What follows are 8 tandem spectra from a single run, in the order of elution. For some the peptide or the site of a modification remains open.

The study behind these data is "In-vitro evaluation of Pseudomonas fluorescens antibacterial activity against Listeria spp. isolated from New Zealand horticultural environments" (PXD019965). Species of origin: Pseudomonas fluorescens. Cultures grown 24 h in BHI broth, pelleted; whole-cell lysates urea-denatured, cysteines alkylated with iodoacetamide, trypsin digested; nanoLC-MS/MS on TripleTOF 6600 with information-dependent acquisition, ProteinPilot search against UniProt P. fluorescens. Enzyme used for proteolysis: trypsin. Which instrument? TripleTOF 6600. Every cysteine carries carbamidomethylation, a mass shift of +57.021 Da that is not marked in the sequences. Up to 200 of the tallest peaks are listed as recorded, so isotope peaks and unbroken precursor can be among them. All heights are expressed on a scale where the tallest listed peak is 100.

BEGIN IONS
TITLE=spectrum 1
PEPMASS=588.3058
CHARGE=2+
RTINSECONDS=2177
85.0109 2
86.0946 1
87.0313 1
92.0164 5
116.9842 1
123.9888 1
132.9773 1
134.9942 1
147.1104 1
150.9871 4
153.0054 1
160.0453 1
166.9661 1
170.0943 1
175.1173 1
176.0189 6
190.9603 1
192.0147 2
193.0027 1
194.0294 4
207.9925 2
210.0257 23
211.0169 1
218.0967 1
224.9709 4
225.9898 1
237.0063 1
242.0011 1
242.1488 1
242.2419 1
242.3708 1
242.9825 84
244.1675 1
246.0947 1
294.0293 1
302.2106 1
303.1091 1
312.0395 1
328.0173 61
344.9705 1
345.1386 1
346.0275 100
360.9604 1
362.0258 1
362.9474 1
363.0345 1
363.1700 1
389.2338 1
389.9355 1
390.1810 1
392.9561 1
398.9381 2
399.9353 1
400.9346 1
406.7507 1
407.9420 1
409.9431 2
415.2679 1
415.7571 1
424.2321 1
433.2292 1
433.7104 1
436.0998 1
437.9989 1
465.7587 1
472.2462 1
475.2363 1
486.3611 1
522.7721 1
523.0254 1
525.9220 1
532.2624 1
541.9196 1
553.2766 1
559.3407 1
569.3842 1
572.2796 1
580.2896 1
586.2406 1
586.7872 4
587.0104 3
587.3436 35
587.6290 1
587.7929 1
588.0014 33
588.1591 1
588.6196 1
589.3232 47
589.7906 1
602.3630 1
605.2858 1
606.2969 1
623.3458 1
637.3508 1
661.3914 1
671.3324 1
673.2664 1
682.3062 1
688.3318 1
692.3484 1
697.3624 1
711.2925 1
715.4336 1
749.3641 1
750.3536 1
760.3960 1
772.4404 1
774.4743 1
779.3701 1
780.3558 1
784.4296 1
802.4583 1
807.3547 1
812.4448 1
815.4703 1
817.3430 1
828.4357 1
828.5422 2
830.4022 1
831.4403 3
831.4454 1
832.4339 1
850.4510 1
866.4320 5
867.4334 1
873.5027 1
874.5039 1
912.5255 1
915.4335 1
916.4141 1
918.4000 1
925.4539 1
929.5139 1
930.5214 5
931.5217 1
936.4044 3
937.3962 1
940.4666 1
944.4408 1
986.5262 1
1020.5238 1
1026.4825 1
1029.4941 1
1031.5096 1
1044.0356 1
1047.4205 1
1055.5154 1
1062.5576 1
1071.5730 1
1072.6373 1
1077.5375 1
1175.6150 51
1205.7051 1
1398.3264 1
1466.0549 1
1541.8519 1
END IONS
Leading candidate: NMGADEKAVIK
Confidence in the match: 0.60
Also possible: n/a
Fragment ions: 86.0946 [L/I immonium], 147.1104 [y1+], 218.0967 [a2+], 246.0947 [b2+], 303.1091 [b3+], 465.7587 [y9++], 522.7721 [y10-NH3++], 802.4583 [y7+], 817.3430 [b8+], 873.5027 [y8+], 912.5255 [y9-H2O+], 916.4141 [b9+], 930.5214 [y9+], 931.5217 [y9+ M+1], 1029.4941 [b10+], 1175.6150 [p+]

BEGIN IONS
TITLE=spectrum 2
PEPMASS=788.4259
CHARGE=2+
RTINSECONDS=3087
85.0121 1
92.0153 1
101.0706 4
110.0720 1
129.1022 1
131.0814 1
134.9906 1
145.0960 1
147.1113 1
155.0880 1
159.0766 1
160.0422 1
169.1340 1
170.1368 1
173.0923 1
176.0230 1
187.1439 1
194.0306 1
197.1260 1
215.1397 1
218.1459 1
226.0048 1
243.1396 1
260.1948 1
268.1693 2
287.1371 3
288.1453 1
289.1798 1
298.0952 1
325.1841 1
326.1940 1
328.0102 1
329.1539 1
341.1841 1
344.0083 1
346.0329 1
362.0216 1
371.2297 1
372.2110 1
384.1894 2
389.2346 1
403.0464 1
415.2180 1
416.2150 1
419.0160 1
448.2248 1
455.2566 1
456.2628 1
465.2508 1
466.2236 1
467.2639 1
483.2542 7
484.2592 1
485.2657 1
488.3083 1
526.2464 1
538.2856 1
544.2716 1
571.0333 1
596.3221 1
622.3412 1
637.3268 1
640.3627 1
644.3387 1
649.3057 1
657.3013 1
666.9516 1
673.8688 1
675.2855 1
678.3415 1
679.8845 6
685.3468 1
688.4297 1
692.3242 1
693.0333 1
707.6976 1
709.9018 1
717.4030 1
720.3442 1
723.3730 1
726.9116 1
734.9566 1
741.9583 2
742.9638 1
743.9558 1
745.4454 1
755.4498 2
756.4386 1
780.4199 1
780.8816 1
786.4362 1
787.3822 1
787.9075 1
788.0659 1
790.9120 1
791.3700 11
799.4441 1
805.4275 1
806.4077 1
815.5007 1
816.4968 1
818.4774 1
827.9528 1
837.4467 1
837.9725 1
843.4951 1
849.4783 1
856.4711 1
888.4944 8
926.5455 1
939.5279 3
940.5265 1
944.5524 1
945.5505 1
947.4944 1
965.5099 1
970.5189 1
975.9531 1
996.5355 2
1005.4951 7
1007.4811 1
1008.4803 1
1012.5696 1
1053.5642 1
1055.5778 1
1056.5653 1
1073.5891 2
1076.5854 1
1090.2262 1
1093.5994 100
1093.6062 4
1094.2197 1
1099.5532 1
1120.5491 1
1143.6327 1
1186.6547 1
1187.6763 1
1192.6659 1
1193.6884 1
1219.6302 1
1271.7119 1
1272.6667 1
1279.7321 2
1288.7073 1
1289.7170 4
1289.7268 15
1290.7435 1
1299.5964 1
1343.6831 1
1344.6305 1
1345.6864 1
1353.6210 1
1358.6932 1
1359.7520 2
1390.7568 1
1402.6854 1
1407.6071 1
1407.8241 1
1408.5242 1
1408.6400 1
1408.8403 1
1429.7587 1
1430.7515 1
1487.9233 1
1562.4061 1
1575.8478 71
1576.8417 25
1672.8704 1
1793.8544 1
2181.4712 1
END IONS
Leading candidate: SAQPVPGPSPQQIAAK
Confidence in the match: 0.90
Also possible: n/a
Bonds covered: 9 of 15
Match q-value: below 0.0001
Fragment ions: 101.0706 [Q immonium], 129.1022 [y1-H2O+], 131.0814 [a2+], 147.1113 [y1+], 159.0766 [b2+], 218.1459 [y2+], 287.1371 [b3+], 384.1894 [b4+], 465.2508 [b5-H2O+], 466.2236 [b5-NH3+], 467.2639 [internal PQQI], 483.2542 [b5+], 484.2592 [b5+ M+1], 485.2657 [b5+ M+2], 637.3268 [b7+], 755.4498 [y7+], 939.5279 [y9+], 940.5265 [y9+ M+1], 996.5355 [y10+], 1076.5854 [y11-NH3+], 1093.5994 [y11+], 1192.6659 [y12+], 1271.7119 [y13-H2O+], 1289.7170 [y13+], 1358.6932 [b14+], 1429.7587 [b15+], 1430.7515 [b15+ M+1], 1575.8478 [p+], 1576.8417 [p+ M+1]

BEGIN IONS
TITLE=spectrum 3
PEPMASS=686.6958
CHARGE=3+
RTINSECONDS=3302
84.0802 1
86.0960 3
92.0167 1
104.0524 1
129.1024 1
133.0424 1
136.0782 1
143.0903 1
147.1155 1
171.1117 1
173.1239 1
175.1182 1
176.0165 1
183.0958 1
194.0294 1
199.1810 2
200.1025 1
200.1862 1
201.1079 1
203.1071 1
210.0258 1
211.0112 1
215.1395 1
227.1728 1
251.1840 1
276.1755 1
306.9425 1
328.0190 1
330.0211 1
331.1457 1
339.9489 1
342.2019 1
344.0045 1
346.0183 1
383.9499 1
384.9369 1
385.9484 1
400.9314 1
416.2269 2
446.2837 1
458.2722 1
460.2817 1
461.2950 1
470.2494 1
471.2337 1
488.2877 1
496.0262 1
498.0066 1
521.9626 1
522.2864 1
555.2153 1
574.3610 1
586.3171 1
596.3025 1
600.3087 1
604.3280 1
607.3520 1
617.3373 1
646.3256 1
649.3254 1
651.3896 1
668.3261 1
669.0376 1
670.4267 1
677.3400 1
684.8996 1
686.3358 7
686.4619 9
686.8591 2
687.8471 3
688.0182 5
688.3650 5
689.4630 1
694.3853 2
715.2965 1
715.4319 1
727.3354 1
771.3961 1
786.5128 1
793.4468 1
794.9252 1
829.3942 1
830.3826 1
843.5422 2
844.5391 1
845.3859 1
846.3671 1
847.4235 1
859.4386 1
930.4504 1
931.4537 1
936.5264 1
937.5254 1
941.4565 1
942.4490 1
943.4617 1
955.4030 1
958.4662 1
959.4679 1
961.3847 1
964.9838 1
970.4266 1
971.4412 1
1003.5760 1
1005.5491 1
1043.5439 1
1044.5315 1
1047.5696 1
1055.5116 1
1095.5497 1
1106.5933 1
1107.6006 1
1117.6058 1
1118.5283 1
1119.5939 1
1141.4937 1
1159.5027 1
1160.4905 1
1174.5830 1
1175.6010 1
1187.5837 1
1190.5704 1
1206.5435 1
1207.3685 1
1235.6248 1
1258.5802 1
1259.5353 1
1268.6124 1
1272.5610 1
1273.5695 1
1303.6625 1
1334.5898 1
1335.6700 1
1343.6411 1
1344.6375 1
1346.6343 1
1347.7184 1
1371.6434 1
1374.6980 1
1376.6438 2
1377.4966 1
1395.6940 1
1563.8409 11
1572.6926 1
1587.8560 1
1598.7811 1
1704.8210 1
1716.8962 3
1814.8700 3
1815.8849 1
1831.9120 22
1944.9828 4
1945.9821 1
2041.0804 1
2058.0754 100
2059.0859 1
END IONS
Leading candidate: LLDEGRAGENCGVLLRGTK
Confidence in the match: 0.90
Also possible: n/a
Bonds covered: 13 of 18
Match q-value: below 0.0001
Fragment ions: 84.0802 [K-NH3 immonium], 86.0960 [L/I immonium], 129.1024 [y1-H2O+], 133.0424 [C(cam) immonium], 147.1155 [y1+], 199.1810 [a2+], 200.1862 [a2+ M+1], 227.1728 [b2+], 342.2019 [b3+], 471.2337 [b9++], 574.3610 [y5+], 670.4267 [y6-NH3+], 786.5128 [y7+], 843.5422 [y8+], 844.5391 [y8+ M+1], 941.4565 [b9+], 1003.5760 [y9+], 1055.5116 [b10+], 1117.6058 [y10+], 1272.5610 [b12+], 1273.5695 [b12+ M+1], 1303.6625 [y12+], 1343.6411 [a13+], 1344.6375 [a13+ M+1], 1371.6434 [b13+], 1374.6980 [y13+], 1587.8560 [y15+], 1716.8962 [y16+], 1814.8700 [y17-NH3+], 1815.8849 [y17-NH3+ M+1], 1831.9120 [y17+], 1944.9828 [y18+], 1945.9821 [y18+ M+1], 2058.0754 [p+], 2059.0859 [p+ M+1]

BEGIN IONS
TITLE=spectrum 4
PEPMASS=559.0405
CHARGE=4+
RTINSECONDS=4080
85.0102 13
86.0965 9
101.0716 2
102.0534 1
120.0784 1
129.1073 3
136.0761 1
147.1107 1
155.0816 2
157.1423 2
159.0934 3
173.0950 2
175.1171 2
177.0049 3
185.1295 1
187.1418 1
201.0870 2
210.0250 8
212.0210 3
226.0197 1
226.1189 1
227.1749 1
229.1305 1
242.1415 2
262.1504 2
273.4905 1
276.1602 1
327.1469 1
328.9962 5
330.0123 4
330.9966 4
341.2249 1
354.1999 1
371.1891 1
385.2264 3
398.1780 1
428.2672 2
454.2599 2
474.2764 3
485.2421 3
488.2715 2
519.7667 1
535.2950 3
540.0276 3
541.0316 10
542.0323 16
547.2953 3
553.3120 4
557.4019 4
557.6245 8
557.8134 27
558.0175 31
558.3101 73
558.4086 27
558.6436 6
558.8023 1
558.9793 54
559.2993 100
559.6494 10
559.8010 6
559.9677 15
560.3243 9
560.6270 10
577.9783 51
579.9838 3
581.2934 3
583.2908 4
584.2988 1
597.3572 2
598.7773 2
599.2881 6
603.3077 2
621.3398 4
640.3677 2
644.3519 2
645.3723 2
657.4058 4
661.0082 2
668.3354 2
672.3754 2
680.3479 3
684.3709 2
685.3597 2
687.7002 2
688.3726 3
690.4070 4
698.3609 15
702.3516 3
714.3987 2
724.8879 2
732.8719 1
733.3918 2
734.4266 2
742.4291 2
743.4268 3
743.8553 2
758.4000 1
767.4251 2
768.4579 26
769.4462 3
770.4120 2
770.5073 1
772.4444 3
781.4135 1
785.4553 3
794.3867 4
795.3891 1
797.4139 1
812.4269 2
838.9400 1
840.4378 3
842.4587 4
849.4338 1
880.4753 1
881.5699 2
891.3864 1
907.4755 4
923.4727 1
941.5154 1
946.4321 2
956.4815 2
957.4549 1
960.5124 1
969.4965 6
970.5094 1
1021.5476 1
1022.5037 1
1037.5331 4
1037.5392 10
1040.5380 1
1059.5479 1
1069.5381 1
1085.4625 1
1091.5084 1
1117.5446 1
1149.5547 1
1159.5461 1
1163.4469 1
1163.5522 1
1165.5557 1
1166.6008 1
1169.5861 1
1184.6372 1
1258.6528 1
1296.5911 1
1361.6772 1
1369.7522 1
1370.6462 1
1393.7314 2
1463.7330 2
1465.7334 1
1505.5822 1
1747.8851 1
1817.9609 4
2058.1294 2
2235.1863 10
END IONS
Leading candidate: HAGVFSVAAEVQPGAQHVAAMR
Confidence in the match: 0.99
Also possible: n/a
Bonds covered: 11 of 21
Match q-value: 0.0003
Fragment ions: 101.0716 [Q immonium], 102.0534 [E immonium], 120.0784 [F immonium], 175.1171 [y1+], 485.2421 [b10++], 547.2953 [y5+], 581.2934 [b6-H2O+], 583.2908 [y11++], 599.2881 [b6+], 680.3479 [b7-H2O+], 684.3709 [y6+], 698.3609 [b7+], 702.3516 [b15-H2O++], 732.8719 [y14++], 812.4269 [y7+], 840.4378 [b9+], 969.4965 [b10+], 1037.5331 [y10+]

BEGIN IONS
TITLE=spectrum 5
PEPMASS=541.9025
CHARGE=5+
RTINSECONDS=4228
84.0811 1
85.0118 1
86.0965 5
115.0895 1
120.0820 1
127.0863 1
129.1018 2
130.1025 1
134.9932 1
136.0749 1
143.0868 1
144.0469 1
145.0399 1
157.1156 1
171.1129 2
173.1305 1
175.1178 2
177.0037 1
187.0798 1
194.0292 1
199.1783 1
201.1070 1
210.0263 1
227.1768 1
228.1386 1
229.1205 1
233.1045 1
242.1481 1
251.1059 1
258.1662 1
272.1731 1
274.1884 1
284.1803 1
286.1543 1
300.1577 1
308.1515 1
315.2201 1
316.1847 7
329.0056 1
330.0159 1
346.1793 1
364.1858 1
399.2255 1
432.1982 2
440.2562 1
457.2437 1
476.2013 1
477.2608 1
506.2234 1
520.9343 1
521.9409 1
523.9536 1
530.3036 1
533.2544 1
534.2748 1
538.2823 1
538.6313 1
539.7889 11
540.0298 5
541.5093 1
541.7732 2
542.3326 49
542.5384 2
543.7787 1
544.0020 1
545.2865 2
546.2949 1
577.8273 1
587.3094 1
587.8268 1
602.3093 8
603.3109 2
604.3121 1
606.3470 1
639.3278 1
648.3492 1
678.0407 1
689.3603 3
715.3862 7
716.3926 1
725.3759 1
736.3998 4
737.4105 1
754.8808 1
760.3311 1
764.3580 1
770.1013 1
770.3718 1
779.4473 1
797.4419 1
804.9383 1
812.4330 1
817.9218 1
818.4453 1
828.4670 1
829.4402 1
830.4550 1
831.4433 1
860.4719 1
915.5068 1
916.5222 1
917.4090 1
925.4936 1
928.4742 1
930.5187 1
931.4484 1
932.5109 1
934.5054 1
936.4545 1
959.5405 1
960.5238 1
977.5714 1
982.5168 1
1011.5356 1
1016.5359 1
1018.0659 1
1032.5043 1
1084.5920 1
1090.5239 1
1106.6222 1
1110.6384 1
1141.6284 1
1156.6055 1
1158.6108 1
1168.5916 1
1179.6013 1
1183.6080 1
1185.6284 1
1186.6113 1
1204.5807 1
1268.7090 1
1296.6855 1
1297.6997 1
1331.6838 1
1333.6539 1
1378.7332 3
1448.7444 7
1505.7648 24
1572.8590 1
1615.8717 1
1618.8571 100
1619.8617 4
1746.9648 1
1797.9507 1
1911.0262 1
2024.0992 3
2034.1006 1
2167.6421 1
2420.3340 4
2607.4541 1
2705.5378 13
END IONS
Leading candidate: VWIFKGEVIGGRQEELKPQAPAPR
Confidence in the match: 0.60
Also possible: n/a
Fragment ions: 84.0811 [K-NH3 immonium], 86.0965 [L/I immonium], 120.0820 [F immonium], 175.1178 [y1+], 272.1731 [y2+], 286.1543 [b2+], 440.2562 [y4+], 545.2865 [y15+++], 678.0407 [y19+++], 736.3998 [y7+], 860.4719 [b7+], 959.5405 [b8+], 977.5714 [y9+], 1016.5359 [y19++], 1106.6222 [y10+], 1615.8717 [y15-H2O+], 1746.9648 [y16+], 2420.3340 [y22+]

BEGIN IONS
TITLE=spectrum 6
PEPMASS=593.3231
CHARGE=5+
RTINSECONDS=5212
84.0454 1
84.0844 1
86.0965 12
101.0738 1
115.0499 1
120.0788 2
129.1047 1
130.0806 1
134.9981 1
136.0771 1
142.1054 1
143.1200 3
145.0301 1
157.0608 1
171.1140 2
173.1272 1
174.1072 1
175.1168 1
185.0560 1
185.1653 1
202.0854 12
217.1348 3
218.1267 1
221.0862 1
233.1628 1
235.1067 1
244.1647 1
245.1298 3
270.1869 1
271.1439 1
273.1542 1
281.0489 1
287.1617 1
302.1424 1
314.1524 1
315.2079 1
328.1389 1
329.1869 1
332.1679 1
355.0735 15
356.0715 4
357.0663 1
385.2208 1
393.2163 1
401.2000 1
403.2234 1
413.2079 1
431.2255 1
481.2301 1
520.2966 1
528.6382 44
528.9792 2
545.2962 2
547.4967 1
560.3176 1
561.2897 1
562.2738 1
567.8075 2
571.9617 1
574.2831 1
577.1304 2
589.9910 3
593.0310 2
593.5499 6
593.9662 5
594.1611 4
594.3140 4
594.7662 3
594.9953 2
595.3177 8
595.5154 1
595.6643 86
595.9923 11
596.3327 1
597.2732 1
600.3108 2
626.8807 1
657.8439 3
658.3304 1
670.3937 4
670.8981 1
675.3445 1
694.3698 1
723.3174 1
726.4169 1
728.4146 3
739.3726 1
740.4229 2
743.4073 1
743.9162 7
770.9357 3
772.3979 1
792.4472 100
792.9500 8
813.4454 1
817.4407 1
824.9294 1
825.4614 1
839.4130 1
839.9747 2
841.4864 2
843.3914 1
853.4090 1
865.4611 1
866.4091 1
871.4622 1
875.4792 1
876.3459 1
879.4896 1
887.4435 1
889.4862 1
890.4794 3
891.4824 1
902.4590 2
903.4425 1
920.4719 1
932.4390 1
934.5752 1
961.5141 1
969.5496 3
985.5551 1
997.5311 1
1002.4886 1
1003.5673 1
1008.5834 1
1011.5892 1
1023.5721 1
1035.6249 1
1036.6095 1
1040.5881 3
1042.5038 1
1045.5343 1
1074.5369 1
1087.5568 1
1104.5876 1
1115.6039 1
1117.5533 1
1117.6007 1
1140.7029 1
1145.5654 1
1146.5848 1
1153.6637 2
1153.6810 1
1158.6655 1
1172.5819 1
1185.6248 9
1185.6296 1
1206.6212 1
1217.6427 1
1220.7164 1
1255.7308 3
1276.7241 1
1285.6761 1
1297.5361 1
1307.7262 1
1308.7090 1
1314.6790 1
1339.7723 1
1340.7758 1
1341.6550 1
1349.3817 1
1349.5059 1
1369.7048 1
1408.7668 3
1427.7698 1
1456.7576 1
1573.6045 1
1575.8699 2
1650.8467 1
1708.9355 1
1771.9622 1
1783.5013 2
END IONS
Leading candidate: AVVIDKPVADFEAQATSGQTFSLAALKGK
Confidence in the match: 0.60
Also possible: n/a
Fragment ions: 84.0454 [E-H2O immonium], 86.0965 [L/I immonium], 120.0788 [F immonium], 129.1047 [y1-H2O+], 143.1200 [a2+], 171.1140 [b2+], 270.1869 [b3+], 315.2079 [y3-NH3+], 560.3176 [y17+++], 740.4229 [y15++], 839.9747 [y17++], 934.5752 [y9+], 1008.5834 [b10+], 1035.6249 [y10+], 1220.7164 [y12+], 1307.7262 [y13+], 1408.7668 [y14+]

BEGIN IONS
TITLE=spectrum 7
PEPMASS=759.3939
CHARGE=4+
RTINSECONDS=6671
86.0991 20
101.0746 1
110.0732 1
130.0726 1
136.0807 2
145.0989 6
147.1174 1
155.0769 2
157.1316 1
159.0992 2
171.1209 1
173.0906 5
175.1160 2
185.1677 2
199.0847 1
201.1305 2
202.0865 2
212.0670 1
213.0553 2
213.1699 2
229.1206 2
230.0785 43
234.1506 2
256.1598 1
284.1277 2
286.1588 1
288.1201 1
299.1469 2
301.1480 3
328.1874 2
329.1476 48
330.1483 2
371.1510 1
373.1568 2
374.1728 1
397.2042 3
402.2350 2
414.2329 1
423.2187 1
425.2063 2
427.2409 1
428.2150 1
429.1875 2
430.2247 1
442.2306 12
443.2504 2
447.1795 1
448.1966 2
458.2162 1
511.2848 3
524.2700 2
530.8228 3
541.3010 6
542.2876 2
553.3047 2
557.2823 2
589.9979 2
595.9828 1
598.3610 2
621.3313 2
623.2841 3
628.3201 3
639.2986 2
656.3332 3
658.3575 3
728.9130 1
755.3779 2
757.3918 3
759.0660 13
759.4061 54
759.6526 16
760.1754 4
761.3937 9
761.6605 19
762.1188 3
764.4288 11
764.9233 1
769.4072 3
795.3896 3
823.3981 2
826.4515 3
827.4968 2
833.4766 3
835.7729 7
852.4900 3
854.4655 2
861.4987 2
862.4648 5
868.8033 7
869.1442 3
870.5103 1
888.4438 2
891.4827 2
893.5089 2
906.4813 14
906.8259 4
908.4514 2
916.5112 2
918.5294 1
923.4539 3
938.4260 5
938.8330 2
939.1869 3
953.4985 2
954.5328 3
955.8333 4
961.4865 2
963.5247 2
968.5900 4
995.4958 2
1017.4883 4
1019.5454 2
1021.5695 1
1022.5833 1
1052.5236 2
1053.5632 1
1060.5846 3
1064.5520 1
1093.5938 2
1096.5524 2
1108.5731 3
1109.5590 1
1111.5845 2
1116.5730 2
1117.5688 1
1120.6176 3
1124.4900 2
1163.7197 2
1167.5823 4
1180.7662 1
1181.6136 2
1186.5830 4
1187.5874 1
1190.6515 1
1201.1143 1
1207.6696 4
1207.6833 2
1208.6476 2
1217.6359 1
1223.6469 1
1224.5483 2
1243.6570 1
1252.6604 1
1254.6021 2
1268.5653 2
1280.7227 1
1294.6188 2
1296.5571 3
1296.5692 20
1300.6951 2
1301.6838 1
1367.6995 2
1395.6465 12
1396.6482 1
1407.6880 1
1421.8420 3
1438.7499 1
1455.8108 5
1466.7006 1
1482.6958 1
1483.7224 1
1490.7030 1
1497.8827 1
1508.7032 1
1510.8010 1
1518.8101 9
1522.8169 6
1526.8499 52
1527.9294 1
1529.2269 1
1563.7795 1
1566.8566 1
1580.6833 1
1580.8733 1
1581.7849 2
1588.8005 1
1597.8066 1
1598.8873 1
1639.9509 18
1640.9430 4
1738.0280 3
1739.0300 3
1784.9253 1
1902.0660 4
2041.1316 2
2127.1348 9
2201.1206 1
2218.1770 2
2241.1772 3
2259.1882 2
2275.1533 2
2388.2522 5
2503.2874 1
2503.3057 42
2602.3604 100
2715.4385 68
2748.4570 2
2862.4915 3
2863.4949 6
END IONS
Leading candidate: TADGLEAHLSDGEVIACDLVVSAIGLRPR
Confidence in the match: 0.90
Also possible: n/a
Bonds covered: 11 of 28
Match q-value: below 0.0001
Fragment ions: 86.0991 [L/I immonium], 110.0732 [H immonium], 145.0989 [a2+], 173.0906 [b2+], 288.1201 [b3+], 328.1874 [internal DLV], 852.4900 [y8-NH3+], 861.4987 [y16-NH3++], 908.4514 [b9+], 954.5328 [y18-NH3++], 968.5900 [y9+], 995.4958 [b10+], 1120.6176 [y21++], 1163.7197 [y11-NH3+], 1180.7662 [y11+], 1296.5692 [b13+], 1395.6465 [b14+], 1396.6482 [b14+ M+1], 1455.8108 [y13+], 1490.7030 [b15-H2O+], 1508.7032 [b15+], 1526.8499 [y14+], 1639.9509 [y15+], 1640.9430 [y15+ M+1], 2127.1348 [y20+], 2862.4915 [y27+], 2863.4949 [y27+ M+1]

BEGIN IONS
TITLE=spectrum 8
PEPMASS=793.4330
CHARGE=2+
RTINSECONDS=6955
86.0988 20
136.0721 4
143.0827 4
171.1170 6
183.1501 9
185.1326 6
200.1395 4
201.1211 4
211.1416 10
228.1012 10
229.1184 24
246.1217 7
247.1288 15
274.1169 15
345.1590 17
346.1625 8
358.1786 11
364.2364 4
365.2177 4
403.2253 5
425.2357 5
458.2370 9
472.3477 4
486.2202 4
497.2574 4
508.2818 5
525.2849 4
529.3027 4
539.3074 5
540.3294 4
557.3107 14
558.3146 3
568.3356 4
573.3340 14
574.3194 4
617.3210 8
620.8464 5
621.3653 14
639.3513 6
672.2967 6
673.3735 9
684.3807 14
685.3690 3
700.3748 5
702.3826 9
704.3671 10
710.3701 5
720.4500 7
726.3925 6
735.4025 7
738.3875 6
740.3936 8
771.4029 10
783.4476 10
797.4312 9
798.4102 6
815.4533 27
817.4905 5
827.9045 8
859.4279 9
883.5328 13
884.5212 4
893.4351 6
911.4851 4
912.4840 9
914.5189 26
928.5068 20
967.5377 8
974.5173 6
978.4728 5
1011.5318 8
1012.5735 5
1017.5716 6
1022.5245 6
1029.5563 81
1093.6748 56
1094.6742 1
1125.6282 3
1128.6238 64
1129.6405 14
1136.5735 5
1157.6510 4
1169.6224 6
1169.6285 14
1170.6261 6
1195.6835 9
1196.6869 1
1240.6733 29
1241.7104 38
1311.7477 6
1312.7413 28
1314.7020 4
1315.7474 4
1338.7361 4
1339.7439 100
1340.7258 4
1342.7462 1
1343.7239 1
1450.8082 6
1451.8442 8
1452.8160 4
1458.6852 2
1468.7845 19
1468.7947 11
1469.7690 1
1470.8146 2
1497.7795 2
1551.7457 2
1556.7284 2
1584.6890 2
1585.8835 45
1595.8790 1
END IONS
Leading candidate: SWALVDVLERAVEV
Confidence in the match: 0.99
Also possible: n/a
Bonds covered: 12 of 13
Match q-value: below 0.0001
Fragment ions: 86.0988 [L/I immonium], 229.1184 [y2-H2O+], 246.1217 [a2+], 247.1288 [y2+], 274.1169 [b2+], 345.1590 [b3+], 346.1625 [b3+ M+1], 458.2370 [b4+], 539.3074 [b5-H2O+], 557.3107 [b5+], 558.3146 [b5+ M+1], 573.3340 [y5+], 620.8464 [b11++], 621.3653 [y11++], 684.3807 [y6-H2O+], 702.3826 [y6+], 726.3925 [b13-NH3++], 771.4029 [b7+], 815.4533 [y7+], 914.5189 [y8+], 1011.5318 [y9-H2O+], 1029.5563 [y9+], 1128.6238 [y10+], 1169.6285 [b10+], 1170.6261 [b10+ M+1], 1240.6733 [b11+], 1241.7104 [y11+], 1311.7477 [a12+], 1312.7413 [y12+], 1339.7439 [b12+], 1468.7845 [b13+]